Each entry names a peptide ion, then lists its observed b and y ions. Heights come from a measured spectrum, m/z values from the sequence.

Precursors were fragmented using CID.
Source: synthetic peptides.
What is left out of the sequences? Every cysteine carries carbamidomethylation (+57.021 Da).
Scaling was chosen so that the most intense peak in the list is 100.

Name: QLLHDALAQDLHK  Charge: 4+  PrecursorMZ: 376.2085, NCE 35
495.77 = 100 <b9++>; 420.89 = 28 <y11+++>; 412.73 = 17 <y7++>; 199.13 = 15 <y3++>;
356.19 = 15 <y6++>; 505.77 = 15 <y9++>; 237.80 = 13 <y6+++>; 383.20 = 9 <y10+++>;
431.74 = 9 <b8++>; 448.25 = 9 <y8++>; 512.28 = 9 <y4>; 452.57 = 8 <b12+++>;
284.17 = 4 <y2>; 458.59 = 4 <y12+++>; 337.51 = 3 <y9+++>; 397.26 = 3 <y3>;
147.11 = 2 <y1>; 275.49 = 2 <y7+++>; 320.67 = 2 <y5++>; 640.34 = 2 <y5>;
711.38 = 2 <y6>; 246.65 = 1 <b4++>; 256.64 = 1 <y4++>; 304.16 = 1 <b5++>;
339.68 = 1 <b6++>

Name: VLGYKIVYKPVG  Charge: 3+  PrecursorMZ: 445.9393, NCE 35
562.33 = 100 <y10++>; 563.32 = 95 <y5>; 618.87 = 23 <y11++>; 213.16 = 10 <b2>;
630.89 = 3 <b11++>; 387.25 = 2 <b7++>; 533.82 = 2 <y9++>; 662.39 = 2 <y6>;
674.42 = 1 <b6>

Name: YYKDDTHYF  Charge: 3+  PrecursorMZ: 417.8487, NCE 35
544.74 = 100 <y8++>; 463.21 = 34 <y7++>; 462.20 = 27 <b7++>; 543.73 = 21 <b8++>;
166.09 = 18 <y1>; 329.15 = 15 <y2>; 284.13 = 8 <y4++>; 343.15 = 8 <b5++>;
567.26 = 8 <y4>; 327.13 = 7 <b2>; 399.16 = 6 <y6++>; 797.31 = 5 <y6>;
285.63 = 3 <b4++>; 466.21 = 3 <y3>; 682.28 = 2 <y5>; 685.28 = 2 <b5>;
341.65 = 1 <y5++>; 393.67 = 1 <b6++>; 455.23 = 1 <b3>; 570.26 = 1 <b4>;
923.39 = 1 <b7>

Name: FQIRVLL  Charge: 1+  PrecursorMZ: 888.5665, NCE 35
757.47 = 100 <b6>; 545.32 = 96 <b4>; 644.39 = 49 <b5>; 613.44 = 31 <y5>;
276.13 = 19 <b2>; 500.36 = 15 <y4>; 389.22 = 13 <b3>; 741.50 = 12 <y6>

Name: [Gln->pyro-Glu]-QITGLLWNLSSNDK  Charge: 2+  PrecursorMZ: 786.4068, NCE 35
777.37 = 100 <y7>; 963.45 = 83 <y8>; 609.36 = 69 <b6>; 463.21 = 62 <y4>;
496.28 = 58 <b5>; 1076.54 = 52 <y9>; 1109.60 = 48 <b10>; 1022.57 = 33 <b9>;
674.35 = 30 <y12++>; 795.44 = 27 <b7>; 550.25 = 26 <y5>; 663.33 = 24 <y6>;
383.19 = 17 <b4>; 730.89 = 17 <y13++>; 623.82 = 15 <y11++>; 909.48 = 12 <b8>;
262.14 = 9 <y2>; 376.18 = 6 <y3>; 326.17 = 4 <b3>; 538.77 = 4 <y9++>;
1425.70 = 4 <b13>; 595.31 = 3 <y10++>; 225.12 = 2 <b2>; 482.23 = 2 <y8++>;
1310.67 = 2 <b12>; 1196.63 = 1 <b11>

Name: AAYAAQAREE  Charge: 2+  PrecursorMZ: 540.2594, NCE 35
469.22 = 100 <y8++>; 703.34 = 95 <y6>; 632.30 = 81 <y5>; 504.24 = 78 <y4>;
803.42 = 65 <b8>; 433.20 = 54 <y3>; 448.22 = 51 <b5>; 774.37 = 51 <y7>;
377.18 = 36 <b4>; 647.31 = 36 <b7>; 306.14 = 33 <b3>; 576.28 = 32 <b6>;
932.46 = 29 <b9>; 466.73 = 26 <b9++>; 504.74 = 19 <y9++>; 277.10 = 14 <y2>;
937.44 = 13 <y8>; 402.21 = 7 <b8++>; 387.69 = 1 <y7++>

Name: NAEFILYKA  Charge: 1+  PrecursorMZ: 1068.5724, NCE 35
851.43 = 100 <b7>; 688.37 = 84 <b6>; 575.28 = 55 <b5>; 462.20 = 35 <b4>;
754.45 = 32 <y6>; 494.30 = 29 <y4>; 607.38 = 17 <y5>; 979.52 = 17 <b8>;
883.49 = 12 <y7>; 954.53 = 6 <y8>; 315.13 = 4 <b3>; 381.21 = 4 <y3>

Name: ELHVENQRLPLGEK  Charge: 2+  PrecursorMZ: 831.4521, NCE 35
766.93 = 100 <y13++>; 758.40 = 87 <b13++>; 543.31 = 74 <y5>; 710.39 = 74 <y12++>;
1119.59 = 74 <b9>; 1183.64 = 74 <y10>; 1054.60 = 48 <y9>; 380.19 = 39 <b3>;
1282.71 = 39 <y11>; 656.40 = 35 <y6>; 608.30 = 26 <b5>; 1006.51 = 26 <b8>;
479.26 = 22 <b4>; 812.50 = 22 <y7>; 1329.73 = 22 <b11>; 333.18 = 17 <y3>;
940.56 = 17 <y8>; 641.86 = 13 <y11++>; 693.88 = 13 <b12++>; 560.30 = 9 <b9++>;
665.37 = 9 <b11++>; 722.35 = 9 <b6>; 850.41 = 9 <b7>; 446.26 = 4 <y4>;
1386.75 = 4 <b12>; 1515.79 = 4 <b13>

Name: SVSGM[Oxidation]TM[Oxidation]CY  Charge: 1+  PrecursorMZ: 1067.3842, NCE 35
881.28 = 100 <y7>; 590.19 = 23 <y4>; 794.25 = 23 <y6>; 886.31 = 15 <b8>;
489.15 = 12 <y3>; 726.28 = 9 <b7>; 737.23 = 7 <y5>; 342.11 = 5 <y2>;
579.24 = 3 <b6>; 478.20 = 2 <b5>

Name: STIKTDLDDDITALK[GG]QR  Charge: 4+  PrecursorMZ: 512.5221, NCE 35
620.33 = 100 <y15+++>; 587.31 = 16 <y9++>; 545.32 = 15 <y3>; 644.83 = 15 <y10++>;
303.18 = 11 <y2>; 472.29 = 11 <y7++>; 415.75 = 10 <y6++>; 582.64 = 10 <y14+++>;
658.40 = 9 <y4>; 654.02 = 8 <y16+++>; 329.70 = 7 <y4++>; 430.27 = 7 <b4>;
646.34 = 7 <b6>; 365.22 = 6 <y5++>; 189.09 = 5 <b2>; 437.73 = 5 <b8++>;
729.44 = 5 <y5>; 467.92 = 4 <y11+++>; 495.24 = 4 <b9++>; 659.82 = 4 <b12++>;
529.80 = 3 <y8++>; 759.42 = 3 <b7>; 273.16 = 2 <y3++>; 380.22 = 2 <b7++>;
391.88 = 2 <y9+++>; 552.76 = 2 <b10++>; 609.30 = 2 <b11++>; 695.34 = 2 <b13++>;
701.37 = 2 <y11++>; 809.41 = 2 <y13++>; 830.48 = 2 <y6>; 175.12 = 1 <y1>;
751.88 = 1 <b14++>; 1104.51 = 1 <b10>